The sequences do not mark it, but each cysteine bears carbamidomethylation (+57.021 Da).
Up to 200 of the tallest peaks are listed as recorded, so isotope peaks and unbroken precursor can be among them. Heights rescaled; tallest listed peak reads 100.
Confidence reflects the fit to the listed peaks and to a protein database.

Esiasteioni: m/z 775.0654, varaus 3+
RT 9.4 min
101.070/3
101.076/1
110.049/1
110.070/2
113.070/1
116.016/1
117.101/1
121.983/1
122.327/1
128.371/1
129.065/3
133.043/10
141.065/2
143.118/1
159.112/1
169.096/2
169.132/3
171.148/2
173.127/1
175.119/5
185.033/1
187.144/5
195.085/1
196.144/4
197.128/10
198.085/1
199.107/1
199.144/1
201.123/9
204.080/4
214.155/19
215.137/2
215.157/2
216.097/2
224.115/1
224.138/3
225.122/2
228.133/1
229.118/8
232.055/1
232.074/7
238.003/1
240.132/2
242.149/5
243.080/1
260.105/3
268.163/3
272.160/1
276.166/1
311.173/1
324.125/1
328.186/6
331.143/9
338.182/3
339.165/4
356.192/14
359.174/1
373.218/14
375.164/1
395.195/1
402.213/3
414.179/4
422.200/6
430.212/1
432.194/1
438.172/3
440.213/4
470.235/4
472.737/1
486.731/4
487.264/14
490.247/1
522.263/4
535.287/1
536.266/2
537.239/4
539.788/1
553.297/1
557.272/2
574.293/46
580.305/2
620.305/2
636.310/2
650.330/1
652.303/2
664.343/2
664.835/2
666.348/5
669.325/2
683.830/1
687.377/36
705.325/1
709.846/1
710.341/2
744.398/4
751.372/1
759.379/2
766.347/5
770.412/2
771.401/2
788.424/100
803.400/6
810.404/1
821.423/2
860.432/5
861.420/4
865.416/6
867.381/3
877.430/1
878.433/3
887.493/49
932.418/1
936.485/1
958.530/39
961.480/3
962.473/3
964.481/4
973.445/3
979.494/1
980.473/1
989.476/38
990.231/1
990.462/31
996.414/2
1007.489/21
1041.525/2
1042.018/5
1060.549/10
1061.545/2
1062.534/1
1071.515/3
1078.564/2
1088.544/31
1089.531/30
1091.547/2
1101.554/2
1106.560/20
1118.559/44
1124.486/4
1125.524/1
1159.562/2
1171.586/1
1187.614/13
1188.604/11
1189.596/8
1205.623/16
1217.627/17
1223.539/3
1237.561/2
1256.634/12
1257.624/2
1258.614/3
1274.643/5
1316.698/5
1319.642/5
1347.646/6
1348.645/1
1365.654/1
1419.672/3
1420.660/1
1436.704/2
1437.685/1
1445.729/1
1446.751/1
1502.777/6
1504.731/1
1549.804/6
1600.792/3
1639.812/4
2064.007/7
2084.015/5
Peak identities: a(1) = 101.07 | Imm-H = 110.07 | Imm-C(cam) = 133.04 | VV-CO internal = 171.15 | VT-CO internal = 173.13 | y(1) = 175.12 | TL-CO internal = 187.14 | TL-H2O internal = 197.13 | NT-H2O internal = 198.09 | PT internal = 199.11 | VV internal = 199.14 | VT internal = 201.12 | CA-CO internal = 204.08 | a(2) = 214.16 | TL internal = 215.14 | a(2) M+1 = 215.16 | NT internal = 216.10 | b(2)-H2O = 224.14 | b(2)-NH3 = 225.12 | IN internal = 228.13 | EV internal = 229.12 | CA internal = 232.07 | b(2) = 242.15 | VC internal = 260.11 | AVT internal = 272.16 | y(2) = 276.17 | EVV internal = 328.19 | VCA internal = 331.14 | b(3)-H2O = 338.18 | b(3)-NH3 = 339.17 | b(3) = 356.19 | VVC internal = 359.17 | y(3) = 373.22 | b(7)-H2O++ = 402.21 | VVCA internal = 430.21 | NHGE internal = 438.17 | b(4)-NH3 = 440.21 | y(4)-NH3 = 470.24 | y(4) = 487.26 | b(5)-NH3 = 553.30 | y(5)-NH3 = 557.27 | y(5) = 574.29 | y(6) = 687.38 | b(13)-H2O++ = 709.85 | b(13)-NH3++ = 710.34 | b(14)-H2O++ = 759.38 | y(7)-H2O = 770.41 | y(7)-NH3 = 771.40 | y(7) = 788.42 | b(7) = 821.42 | b(8)-H2O = 860.43 | b(8)-NH3 = 861.42 | y(16)++ = 877.43 | y(8) = 887.49 | y(9) = 958.53 | a(9) = 979.49 | b(9)-H2O = 989.48 | b(9)-NH3 = 990.46 | b(9) = 1007.49 | y(19)++ = 1041.53 | y(19)++ M+1 = 1042.02 | a(10) = 1078.56 | b(10)-H2O = 1088.54 | b(10)-NH3 = 1089.53 | b(10) = 1106.56 | y(10) = 1118.56 | b(11)-H2O = 1187.61 | b(11) = 1205.62 | y(11) = 1217.63 | y(12) = 1316.70 | b(12)-H2O = 1347.65 | b(12)-H2O M+1 = 1348.65 | b(12) = 1365.65 | b(13)-NH3 = 1419.67 | b(13) = 1436.70 | y(13) = 1445.73 | y(15) = 1639.81 | y(19)-H2O = 2064.01
Best match: QINTLNHGEVVCAVTISNPTR
Certainty: 99%
Alternatives: none
Formula: C97H163N31O33S
Precursor mass error: -0.3 ppm
Explained intensity: 76%
Backbone bonds with an ion: 18 of 20
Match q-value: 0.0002
Neutral mass: 2322.174 Da

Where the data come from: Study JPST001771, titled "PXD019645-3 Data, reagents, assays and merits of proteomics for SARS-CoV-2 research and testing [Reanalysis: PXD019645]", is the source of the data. Sample details: material: cells. Cleavage enzyme: trypsin. What were the spectra measured on? Orbitrap Fusion Lumos.